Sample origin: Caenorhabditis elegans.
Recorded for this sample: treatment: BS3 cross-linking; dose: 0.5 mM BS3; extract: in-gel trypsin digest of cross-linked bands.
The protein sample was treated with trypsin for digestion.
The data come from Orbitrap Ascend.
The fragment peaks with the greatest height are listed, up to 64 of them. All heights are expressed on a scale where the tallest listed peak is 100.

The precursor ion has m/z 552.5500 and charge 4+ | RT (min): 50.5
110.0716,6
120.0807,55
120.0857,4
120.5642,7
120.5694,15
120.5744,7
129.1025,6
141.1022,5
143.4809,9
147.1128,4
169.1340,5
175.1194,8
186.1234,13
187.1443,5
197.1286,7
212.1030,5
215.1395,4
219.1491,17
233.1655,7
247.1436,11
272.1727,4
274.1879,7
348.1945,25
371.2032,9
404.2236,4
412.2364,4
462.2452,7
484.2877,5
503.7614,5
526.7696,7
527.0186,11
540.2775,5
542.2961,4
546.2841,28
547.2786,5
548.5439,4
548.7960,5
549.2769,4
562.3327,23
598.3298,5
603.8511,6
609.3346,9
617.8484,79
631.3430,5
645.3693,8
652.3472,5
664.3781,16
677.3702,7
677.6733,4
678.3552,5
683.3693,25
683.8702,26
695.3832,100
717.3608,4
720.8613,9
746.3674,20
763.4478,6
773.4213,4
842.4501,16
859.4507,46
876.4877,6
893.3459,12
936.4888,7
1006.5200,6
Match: [Carbamidomethyl]-KLALTASHINQMFPNIHSK
Est. probability: 20%
Other candidates: K[Carbamidomethyl]LALTASHINQMFPNIHSK, probability 15%
The doubt is over which residue is modified.
Neutral mass: 2206.171 Da
Fragment annotation under the best match:
147.1128  y1
371.2032  y3
484.2877  y4
598.3298  y5
695.3832  y6
348.1945  y6^2+
842.4501  y7
186.1234  b1
617.8484  b11^2+
412.2364  b11^3+
683.3693  b12^2+
129.1025  y1-H2O
677.3702  y6-H2O
678.3552  y6-NH3
141.1022  b2-H2O^2+
233.1655  b4-H2O^2+
609.3346  b11-NH3^2+
187.1443  int(LT-CO)
197.1286  int(LT-H2O)
212.1030  int(PN)
215.1395  int(LT)
462.2452  int(PNIH)
549.2769  int(PNIHS)
110.0716  H immonium
120.0807  F immonium
683.8702  b12^2+ 13C